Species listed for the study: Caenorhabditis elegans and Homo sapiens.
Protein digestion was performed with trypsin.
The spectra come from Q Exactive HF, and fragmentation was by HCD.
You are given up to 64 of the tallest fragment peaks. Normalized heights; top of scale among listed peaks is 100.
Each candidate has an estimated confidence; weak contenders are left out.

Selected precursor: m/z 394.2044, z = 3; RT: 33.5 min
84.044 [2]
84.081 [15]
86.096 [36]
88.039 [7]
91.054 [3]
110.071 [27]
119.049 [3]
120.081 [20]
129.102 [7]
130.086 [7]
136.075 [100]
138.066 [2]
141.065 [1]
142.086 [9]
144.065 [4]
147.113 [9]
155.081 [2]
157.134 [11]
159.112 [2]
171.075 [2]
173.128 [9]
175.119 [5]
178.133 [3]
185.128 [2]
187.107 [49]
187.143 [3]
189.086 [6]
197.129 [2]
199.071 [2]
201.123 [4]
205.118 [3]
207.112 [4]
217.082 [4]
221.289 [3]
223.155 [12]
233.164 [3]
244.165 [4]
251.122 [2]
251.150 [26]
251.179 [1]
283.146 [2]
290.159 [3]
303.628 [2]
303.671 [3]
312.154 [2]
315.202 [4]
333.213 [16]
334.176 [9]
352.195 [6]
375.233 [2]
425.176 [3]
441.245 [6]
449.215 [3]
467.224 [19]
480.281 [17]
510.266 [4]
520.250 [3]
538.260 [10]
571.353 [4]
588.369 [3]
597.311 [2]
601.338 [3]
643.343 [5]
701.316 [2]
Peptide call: HLTDAYFK[+58.0055]K [0.75]
Fragment matches: {"147.113": "y1", "333.213": "y2", "480.281": "y3", "643.343": "y4", "251.150": "b2", "352.195": "b3", "467.224": "b4", "538.260": "b5", "129.102": "y1-H2O", "130.086": "y1-NH3", "315.202": "y2-H2O", "449.215": "b4-H2O", "520.250": "b5-H2O", "223.155": "a2", "510.266": "a5", "189.086": "int TD-CO", "199.071": "int TD-H2O", "217.082": "int TD", "334.176": "int FK[+58.0055]", "84.081": "imm K-NH3", "86.096": "imm L/I", "88.039": "imm D", "110.071": "imm H", "120.081": "imm F", "136.075": "imm Y"}